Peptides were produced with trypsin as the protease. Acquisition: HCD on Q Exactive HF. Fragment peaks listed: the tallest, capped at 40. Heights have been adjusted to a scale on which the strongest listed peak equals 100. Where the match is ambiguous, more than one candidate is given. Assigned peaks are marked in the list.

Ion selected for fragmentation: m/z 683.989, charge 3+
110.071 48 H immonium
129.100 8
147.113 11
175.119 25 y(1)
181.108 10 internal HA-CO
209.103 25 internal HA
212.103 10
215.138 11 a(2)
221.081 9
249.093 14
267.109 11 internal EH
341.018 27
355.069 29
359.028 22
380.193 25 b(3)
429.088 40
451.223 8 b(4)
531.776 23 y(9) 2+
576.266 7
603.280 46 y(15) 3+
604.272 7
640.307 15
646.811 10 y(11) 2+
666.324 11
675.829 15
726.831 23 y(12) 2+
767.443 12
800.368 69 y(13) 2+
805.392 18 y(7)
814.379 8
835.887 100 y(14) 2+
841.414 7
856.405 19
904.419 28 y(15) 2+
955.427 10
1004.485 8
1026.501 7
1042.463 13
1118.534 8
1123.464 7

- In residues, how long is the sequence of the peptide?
  The peptide is 17 residues long.

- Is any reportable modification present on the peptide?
  Reportable modification: yes; carbamidomethylation on C6.

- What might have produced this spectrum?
  LEHAFC[+57.0215]TETRPYNQGAR 0.99